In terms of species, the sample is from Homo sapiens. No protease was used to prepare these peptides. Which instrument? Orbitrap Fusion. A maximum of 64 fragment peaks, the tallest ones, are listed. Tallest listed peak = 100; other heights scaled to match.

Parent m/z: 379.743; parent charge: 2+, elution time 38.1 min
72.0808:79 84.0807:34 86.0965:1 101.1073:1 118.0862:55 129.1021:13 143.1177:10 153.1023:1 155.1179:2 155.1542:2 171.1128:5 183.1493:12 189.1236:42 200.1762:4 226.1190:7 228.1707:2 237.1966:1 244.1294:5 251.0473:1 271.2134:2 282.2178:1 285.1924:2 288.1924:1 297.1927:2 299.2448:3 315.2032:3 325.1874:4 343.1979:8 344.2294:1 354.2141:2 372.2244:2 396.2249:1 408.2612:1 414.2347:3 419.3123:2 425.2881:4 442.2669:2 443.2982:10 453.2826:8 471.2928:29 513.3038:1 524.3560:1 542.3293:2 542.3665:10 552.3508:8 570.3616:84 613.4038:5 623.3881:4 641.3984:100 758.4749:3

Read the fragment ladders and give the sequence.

The neutral mass calculated from the precursor m/z 379.743 and charge 2+ is 757.471 Da.

y ladder, read from the C-terminal end, beginning with water plus a proton (19.018):
y1 118.0862: +99.0684 = V
y2 189.1236: +71.0374 = A
y3 288.1924: +99.0688 = V
Subtract the last y ion from the whole peptide (MH+): 470.29 = an unread stretch

b ions in order from the N-terminus, measured from a proton (1.007):
b2 228.1707: +227.1634 = possibly K + V (order not shown)
b3 285.1924: +57.0217 = G
b4 372.2244: +87.0320 = S
b5 471.2928: +99.0684 = V
b6 570.3616: +99.0688 = V
b7 641.3984: +71.0368 = A
From the end of the b ladder to the whole peptide (MH+, less water): 99.07 = V

Together the steps give <gap 227.1634>GSVVAV, with each open stretch written as its mass.

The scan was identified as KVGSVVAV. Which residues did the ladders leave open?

The gap of 227.1634 is KV, calculated 227.163.
Peptide mass: 757.470 Da (calculated).

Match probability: 98%
Ions assigned: 118.09 y1, 189.12 y2, 288.19 y3, 228.17 b2, 285.19 b3, 372.22 b4, 471.29 b5, 570.36 b6, 641.40 b7, 171.11 y2-H2O, 513.30 y6-H2O, 354.21 b4-H2O, 453.28 b5-H2O, 552.35 b6-H2O, 623.39 b7-H2O, 101.11 a1, 200.18 a2, 344.23 a4, 443.30 a5, 542.37 a6, 613.40 a7, 758.47 parent, 226.12 int(VGS-H2O), 244.13 int(VGS), 343.20 int(VGSV), 72.08 V immonium, 84.08 K-NH3 immonium